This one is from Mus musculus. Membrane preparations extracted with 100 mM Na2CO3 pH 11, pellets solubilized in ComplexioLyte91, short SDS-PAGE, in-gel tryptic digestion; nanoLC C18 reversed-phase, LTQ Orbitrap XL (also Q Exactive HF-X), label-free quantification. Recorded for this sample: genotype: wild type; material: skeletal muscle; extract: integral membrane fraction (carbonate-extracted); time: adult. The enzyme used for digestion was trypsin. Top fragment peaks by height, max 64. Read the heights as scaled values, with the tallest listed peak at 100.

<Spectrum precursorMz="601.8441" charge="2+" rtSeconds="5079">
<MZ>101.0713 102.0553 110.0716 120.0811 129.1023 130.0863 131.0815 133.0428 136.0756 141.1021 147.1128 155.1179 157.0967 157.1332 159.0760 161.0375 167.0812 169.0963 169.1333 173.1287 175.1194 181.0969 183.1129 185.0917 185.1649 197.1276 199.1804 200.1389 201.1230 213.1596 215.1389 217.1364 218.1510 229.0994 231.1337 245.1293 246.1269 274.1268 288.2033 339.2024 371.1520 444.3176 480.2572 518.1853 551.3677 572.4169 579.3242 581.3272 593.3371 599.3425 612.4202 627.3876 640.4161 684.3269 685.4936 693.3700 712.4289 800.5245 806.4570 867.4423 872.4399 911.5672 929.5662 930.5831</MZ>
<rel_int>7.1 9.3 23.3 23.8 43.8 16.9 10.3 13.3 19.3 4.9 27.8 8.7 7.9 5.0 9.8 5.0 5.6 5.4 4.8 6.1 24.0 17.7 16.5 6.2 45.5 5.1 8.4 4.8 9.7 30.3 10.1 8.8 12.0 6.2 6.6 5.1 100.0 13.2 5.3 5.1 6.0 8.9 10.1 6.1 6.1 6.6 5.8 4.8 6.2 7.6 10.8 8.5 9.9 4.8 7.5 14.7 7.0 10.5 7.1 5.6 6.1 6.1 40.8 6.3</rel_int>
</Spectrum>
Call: C(cam)IEDLKLLAK (almost certain)
Calculated mass: 1201.6740 Da; Share of listed intensity explained: 43%; Backbone bonds with an ion: 8 of 9; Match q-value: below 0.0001; From protein: ATP synthase peripheral stalk subunit b, mitochondrial (Atp5pb, Q9CQQ7); Protein positions: 239-248; Observed mass: 1201.674 Da; Order taken from the database: C1-I2
What each peak is: y1+ at 147.1128 | y2+ at 218.1510 | y4+ at 444.3176 | y5+ at 572.4169 | y6+ at 685.4936 | y7+ at 800.5245 | y8+ at 929.5662 | b2+ at 274.1268 | b4+ at 518.1853 | b7+ at 872.4399 | y1-H2O+ at 129.1023 | y1-NH3+ at 130.0863 | y2-H2O+ at 200.1389 | y2-NH3+ at 201.1230 | y8-H2O+ at 911.5672 | a1+ at 133.0428 | a2+ at 246.1269 | p-NH3++ at 593.3371 | E immonium at 102.0553